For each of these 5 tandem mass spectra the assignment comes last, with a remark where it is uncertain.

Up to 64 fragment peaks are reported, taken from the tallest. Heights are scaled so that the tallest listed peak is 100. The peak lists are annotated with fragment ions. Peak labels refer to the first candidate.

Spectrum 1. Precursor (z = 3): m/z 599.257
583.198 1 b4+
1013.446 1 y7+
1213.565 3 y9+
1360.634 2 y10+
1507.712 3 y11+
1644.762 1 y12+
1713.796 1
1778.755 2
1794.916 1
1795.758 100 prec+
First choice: C(+47.98)HFFSLAC(+57.02)WFHHR
Conf.: 40%

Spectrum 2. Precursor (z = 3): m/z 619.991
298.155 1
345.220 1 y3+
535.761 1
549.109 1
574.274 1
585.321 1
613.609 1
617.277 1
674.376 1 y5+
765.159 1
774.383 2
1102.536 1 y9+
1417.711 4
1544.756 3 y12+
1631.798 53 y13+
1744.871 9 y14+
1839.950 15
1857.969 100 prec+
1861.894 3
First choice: ILSQWKPEDSK(+86.04)DPTK
Conf.: 40%

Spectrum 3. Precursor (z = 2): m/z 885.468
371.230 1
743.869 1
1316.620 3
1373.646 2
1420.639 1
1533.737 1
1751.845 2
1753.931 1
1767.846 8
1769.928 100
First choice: no peptide assigned

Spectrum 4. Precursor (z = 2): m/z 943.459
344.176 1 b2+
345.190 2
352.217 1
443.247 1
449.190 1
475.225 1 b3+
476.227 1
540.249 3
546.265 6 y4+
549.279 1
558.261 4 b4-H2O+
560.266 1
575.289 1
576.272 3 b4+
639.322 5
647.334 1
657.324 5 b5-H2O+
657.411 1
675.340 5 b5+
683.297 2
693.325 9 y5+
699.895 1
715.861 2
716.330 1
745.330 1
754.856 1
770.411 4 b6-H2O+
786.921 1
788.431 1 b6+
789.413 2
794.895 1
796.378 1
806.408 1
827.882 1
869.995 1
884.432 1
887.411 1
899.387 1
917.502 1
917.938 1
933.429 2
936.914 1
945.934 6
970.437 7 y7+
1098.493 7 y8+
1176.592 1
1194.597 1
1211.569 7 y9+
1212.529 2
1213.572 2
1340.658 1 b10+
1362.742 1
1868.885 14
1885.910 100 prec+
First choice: EK(+86.04)MTVLQNYFEQNR
Conf.: 85%
Intensity explained: 68%
Residues whose order the peaks leave open: E1-K2, N8-Y9, E11-R14

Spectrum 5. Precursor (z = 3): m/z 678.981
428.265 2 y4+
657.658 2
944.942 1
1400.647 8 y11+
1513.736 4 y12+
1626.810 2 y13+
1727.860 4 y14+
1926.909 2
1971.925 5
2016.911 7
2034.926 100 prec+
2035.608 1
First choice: M(+15.99)C(+57.02)TLIDK(+86.04)FDEHDGPVR
Conf.: 35%

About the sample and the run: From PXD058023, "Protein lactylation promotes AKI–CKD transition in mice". In terms of species, the sample is from Mus musculus. Proteolysis was carried out with trypsin. For these measurements the instrument was timsTOF Pro. Charge deconvolution was applied to those fragments whose charge was readable.